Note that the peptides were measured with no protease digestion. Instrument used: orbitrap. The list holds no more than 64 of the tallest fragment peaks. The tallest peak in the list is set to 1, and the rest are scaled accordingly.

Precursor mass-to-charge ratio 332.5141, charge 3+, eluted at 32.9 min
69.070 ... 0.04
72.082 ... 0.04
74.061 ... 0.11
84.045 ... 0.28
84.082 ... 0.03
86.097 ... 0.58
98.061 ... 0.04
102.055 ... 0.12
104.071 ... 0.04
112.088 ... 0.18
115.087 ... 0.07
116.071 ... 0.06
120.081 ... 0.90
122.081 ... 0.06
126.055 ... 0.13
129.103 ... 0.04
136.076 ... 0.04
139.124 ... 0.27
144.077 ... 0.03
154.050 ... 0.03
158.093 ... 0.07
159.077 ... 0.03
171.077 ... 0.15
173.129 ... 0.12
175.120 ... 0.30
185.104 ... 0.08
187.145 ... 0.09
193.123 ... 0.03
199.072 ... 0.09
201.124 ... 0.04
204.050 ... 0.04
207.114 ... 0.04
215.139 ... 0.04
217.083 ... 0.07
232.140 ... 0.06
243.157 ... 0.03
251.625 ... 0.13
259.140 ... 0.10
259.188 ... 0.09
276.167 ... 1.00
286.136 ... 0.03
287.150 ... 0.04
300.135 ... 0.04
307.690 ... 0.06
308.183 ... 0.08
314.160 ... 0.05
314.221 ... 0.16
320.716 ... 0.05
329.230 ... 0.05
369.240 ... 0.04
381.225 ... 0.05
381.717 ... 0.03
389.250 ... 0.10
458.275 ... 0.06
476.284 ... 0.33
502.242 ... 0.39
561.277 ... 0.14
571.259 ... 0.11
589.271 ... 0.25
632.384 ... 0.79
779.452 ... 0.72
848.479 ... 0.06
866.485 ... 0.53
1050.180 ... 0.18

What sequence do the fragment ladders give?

Precursor (3+) at m/z 332.5141: neutral mass 994.520 Da.

y-ion ladder, read starting at the C-terminus, from H2O plus a proton (19.018):
y1 175.120: +156.102 = R
y2 276.167: +101.047 = T
y3 389.250: +113.083 = L/I
y4 476.284: +87.034 = S
y5 632.384: +156.100 = R
y6 779.452: +147.068 = F
y7 866.485: +87.033 = S
Taking the last y ion from MH+ leaves 129.04 = E

The peptide matched here is ESFRSITR; its mass is calculated as 994.520 Da. The masses do not tell L from I, so that choice is not read from the ladders.

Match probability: 99%
Fragment assignments: y1 at 175.120; y2 at 276.167; y3 at 389.250; y4 at 476.284; y5 at 632.384; y6 at 779.452; y7 at 866.485; b2 at 217.083; y1-NH3 at 158.093; y2-NH3 at 259.140; y4-H2O at 458.275; y5-H2O++ at 307.690; y5-NH3++ at 308.183; y6-H2O++ at 381.225; y6-NH3++ at 381.717; y7-H2O at 848.479; b2-H2O at 199.072; b4-H2O at 502.242; b4-H2O++ at 251.625; b5-H2O at 589.271; a1 at 102.055; internal-SI-CO at 173.129; internal-IT-CO at 187.145; internal-SI at 201.124; internal-IT at 215.139; T immonium at 74.061; E-H2O immonium at 84.045; L/I immonium at 86.097; R-NH3 immonium at 112.088; F immonium at 120.081